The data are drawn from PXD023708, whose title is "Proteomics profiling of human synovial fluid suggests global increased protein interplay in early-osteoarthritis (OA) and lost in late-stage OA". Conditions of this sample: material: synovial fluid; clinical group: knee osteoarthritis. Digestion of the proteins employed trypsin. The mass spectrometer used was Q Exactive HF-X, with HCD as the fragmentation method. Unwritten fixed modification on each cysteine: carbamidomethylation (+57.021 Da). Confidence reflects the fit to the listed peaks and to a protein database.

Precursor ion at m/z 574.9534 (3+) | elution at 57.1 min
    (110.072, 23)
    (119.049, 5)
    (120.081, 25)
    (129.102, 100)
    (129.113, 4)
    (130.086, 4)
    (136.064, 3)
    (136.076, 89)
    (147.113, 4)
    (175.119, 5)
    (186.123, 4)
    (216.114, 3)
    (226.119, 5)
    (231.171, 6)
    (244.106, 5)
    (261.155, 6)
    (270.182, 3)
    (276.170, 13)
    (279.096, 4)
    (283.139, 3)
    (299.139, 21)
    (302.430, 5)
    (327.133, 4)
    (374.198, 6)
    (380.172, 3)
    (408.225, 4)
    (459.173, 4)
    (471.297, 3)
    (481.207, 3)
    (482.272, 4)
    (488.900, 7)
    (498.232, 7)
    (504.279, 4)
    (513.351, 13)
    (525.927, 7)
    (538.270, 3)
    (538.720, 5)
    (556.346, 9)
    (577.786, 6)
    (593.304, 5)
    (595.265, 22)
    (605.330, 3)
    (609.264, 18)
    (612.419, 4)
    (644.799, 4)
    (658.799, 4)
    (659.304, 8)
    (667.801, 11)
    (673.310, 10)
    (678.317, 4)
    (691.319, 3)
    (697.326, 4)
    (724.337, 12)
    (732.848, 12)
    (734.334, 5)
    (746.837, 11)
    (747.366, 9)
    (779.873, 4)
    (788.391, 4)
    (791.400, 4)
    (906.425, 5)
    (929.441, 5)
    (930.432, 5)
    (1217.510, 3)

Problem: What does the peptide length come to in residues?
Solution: A total of 15 residues.

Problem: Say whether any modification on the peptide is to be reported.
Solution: Negative.

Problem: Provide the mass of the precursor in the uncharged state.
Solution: Evaluating 3 × (m/z − 1.00728) gives 1721.838 Da.

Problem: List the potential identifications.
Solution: FKLDDDLEHQGGHVL
Conf.: 99%

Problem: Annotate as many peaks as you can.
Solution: 110.07 (H immonium), 120.08 (F immonium), 186.12 (b3-18^2), 231.17 (y2), 276.17 (b2), 374.20 (y7^2), 459.17 (int LDDD), 482.27 (y5), 504.28 (b4), 525.93 (y14^3), 593.30 (y6-17), 658.80 (y12-18^2), 667.80 (y12^2), 678.32 (b12^2), 724.34 (y13^2), 734.33 (b6), 746.84 (b13^2), 779.87 (y14-17^2), 788.39 (y14^2)